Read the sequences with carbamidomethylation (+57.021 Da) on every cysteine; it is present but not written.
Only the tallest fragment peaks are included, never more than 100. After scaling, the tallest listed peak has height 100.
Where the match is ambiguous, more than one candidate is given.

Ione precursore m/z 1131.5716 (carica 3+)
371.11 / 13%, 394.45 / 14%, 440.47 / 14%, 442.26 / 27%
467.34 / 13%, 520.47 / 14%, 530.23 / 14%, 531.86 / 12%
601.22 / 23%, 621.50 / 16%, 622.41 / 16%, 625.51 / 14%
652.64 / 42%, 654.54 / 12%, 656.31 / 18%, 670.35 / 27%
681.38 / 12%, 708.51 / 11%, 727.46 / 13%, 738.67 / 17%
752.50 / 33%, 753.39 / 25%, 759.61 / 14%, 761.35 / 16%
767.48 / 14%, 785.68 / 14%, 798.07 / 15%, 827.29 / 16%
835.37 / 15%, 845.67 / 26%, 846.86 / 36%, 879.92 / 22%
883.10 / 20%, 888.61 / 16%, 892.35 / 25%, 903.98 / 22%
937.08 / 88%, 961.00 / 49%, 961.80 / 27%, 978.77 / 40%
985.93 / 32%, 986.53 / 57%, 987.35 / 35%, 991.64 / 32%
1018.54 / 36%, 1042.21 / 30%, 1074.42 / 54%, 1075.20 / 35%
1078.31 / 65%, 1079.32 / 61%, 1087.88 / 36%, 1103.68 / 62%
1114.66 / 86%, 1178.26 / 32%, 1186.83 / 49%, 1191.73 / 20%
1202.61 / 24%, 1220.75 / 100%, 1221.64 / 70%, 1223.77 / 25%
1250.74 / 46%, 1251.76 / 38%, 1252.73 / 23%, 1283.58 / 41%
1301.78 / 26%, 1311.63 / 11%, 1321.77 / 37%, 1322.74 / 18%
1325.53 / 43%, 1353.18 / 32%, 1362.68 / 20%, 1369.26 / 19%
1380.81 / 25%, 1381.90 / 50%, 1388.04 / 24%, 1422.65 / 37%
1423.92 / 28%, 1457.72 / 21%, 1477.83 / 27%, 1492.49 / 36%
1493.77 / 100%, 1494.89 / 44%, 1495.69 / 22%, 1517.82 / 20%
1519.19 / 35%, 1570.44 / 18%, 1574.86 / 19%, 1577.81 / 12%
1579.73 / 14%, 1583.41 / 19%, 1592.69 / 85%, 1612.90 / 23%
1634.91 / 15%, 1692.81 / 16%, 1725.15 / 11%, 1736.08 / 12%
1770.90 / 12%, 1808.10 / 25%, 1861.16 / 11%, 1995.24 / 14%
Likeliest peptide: FGSGWAWLVVNNGQLEIVTTPNQDNPLTEGK(+8.01)
Match probability: 0.80
Competing matches: FGSGWAWLVVNNGQLEIVTTPNQDNPITEGK(+8.01), 0.05
Leucine and isoleucine cannot be told apart here.
Observed mass: 3391.693 Da
Identified fragments for the leading candidate: y4 (442.26), y6 (652.64), b16(2+) (879.92), b18(2+) (985.93), b20-H2O(2+) (1078.31), b10 (1103.68), y11 (1220.75), y11 isotope (1221.64), y12 (1321.77), y12 isotope (1322.74), y13 (1422.65), b28-H2O(2+) (1517.82), b15-NH3 (1612.90), y15 (1634.91)

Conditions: Species sampled: Staphylococcus aureus subsp. aureus str. Newman. Recorded for this sample: strain: Newman; material: cells; medium: chemically defined medium without methionine; treatment: methionine addition after methionine deprivation; dose: 10 mM methionine. The proteins had been digested by trypsin. Fragment masses are of low resolution, good to about 0.5 m/z.